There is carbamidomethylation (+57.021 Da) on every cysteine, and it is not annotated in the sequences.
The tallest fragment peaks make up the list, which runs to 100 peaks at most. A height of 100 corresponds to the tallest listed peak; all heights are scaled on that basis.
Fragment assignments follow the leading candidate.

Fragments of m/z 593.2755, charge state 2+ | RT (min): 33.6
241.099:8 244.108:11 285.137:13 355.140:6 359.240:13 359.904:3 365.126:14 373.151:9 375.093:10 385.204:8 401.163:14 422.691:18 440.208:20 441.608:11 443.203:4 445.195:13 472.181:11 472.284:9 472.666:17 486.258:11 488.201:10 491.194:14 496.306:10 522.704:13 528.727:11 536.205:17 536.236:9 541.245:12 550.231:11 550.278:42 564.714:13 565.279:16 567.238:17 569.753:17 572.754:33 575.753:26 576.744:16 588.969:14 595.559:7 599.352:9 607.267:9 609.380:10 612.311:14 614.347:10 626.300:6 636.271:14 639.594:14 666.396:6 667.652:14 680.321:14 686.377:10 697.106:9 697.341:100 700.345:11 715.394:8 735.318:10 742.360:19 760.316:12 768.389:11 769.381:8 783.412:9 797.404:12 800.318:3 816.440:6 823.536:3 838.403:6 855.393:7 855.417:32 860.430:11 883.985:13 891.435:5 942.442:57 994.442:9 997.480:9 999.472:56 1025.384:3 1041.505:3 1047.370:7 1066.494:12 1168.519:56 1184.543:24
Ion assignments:
mz,ion
550.28,y4
697.34,y5
768.39,y6
855.42,y7
942.44,y8
999.47,y9
244.11,b2
636.27,b6
680.32,y5-NH3
ID: WGSSAFNNFR, probability 0.99
Mods: none
Molecular formula: C54H72N16O15
Error: +0.1 ppm
Backbone bonds with an ion: 6 of 9
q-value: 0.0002
Source protein: Aconitate hydratase (acnA, A0A0H3CE29)
Protein positions: 164-173
Observed mass: 1184.536 Da
Order taken from the database: N7-R10

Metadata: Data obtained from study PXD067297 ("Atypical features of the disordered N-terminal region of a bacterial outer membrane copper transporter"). This sample is of Caulobacter vibrioides NA1000 origin. Sample conditions: strain: NA1000; medium: PYE. Peptides were generated by digestion with trypsin. Data acquired on timsTOF Pro.